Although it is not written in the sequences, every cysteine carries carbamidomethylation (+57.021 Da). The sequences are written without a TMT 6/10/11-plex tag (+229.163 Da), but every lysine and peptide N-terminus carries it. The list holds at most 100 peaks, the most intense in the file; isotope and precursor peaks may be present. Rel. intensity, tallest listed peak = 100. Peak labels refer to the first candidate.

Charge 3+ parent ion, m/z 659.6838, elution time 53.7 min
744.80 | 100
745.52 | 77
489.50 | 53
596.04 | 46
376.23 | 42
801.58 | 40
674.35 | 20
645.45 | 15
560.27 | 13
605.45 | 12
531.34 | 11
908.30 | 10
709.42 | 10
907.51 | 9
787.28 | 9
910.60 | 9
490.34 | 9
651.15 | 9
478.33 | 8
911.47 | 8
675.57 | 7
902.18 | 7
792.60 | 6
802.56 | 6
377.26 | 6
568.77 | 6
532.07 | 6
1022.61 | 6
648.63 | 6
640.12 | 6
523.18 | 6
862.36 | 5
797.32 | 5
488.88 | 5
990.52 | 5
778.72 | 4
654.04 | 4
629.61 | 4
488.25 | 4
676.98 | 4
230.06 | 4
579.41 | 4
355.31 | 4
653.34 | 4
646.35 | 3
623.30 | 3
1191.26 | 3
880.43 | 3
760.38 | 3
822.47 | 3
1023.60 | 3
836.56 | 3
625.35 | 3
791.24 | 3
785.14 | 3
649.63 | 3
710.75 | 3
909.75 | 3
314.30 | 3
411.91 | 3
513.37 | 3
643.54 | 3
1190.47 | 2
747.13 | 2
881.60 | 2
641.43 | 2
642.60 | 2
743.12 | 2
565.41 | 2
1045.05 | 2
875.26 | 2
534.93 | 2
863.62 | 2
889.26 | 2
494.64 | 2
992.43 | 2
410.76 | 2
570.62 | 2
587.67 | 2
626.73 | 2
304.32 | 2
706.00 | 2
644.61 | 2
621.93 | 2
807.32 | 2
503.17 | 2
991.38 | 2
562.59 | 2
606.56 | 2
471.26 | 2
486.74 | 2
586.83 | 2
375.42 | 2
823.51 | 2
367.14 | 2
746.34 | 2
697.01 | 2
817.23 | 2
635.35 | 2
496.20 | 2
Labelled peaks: 744.80 is b12++, 745.52 is y12++, 489.50 is y2+, 596.04 is b9++, 376.23 is y1+, 801.58 is b13++, 674.35 is y4+, 560.27 is y3+, 531.34 is b8++, 709.42 is b11++, 787.28 is y5+, 490.34 is y2+ isotope, 377.26 is y1+ isotope, 862.36 is b6+, 488.25 is b2+, 791.24 is b5+, 1190.47 is b9+
Candidate sequences: {"EEMDGAQAELNALK": "confident"}
Formula: C78[13C]8H143N19[15N]2O29S | Theoretical neutral mass: 1976.0290 Da | Error: +0.3 ppm | Intensity explained: 59% | Cleavages seen: 9 of 13 | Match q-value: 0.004 | Source protein: Tumor susceptibility gene 101 protein (Tsg101, Q61187) | Protein positions: 245-258 | Organism: Mus musculus | Precursor neutral mass: 1976.030 Da

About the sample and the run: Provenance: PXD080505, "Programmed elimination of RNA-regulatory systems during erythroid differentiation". Organisms in this study: Homo sapiens and Mus musculus. Proteolysis: trypsin. Acquired with CID fragmentation. Expect fragment mass errors of up to 0.5 m/z.